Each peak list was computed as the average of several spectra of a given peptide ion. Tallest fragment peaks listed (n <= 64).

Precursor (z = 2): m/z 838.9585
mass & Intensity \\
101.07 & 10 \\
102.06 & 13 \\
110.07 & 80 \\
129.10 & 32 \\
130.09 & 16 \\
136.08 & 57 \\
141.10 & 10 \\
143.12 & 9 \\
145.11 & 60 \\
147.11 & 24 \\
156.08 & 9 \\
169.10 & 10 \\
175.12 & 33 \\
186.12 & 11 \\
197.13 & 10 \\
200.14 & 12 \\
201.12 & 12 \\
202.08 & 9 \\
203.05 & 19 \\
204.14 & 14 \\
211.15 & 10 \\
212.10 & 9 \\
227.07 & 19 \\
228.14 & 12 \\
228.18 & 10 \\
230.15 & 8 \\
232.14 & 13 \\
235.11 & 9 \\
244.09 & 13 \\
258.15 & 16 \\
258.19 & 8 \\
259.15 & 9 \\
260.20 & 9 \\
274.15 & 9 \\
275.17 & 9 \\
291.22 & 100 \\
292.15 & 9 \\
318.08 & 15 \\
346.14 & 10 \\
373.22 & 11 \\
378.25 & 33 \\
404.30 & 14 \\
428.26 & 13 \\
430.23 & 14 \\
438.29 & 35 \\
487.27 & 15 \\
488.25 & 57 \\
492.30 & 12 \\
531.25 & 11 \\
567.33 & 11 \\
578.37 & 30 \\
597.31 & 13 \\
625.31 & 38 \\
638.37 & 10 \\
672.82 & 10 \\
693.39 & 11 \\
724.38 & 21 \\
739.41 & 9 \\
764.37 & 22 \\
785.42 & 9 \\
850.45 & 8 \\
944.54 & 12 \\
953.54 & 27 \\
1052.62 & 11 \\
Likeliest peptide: [+144.1021]-IDDHVIFDSLSK[+144.1021]
Confidence: high
Mods: an iTRAQ 4-plex tag on the N-terminus and an iTRAQ 4-plex tag on K12
Formula: C70[13C]6H121N17[15N]2O23
Calculated monoisotopic mass: 1675.9025 Da
Share of listed intensity explained: 42%
Bonds covered: 9 of 11
Fragment ions:
mz,ion
291.22,y1
110.07,H immonium
145.11,intact tag
488.25,b3
625.31,b4
378.25,y2
578.37,y4
953.54,y7
724.38,b5
597.31,a4
693.39,y5
1052.62,y8
373.22,b2
258.19,b1

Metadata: Taxon: Plasmodium falciparum. Fragmentation = HCD.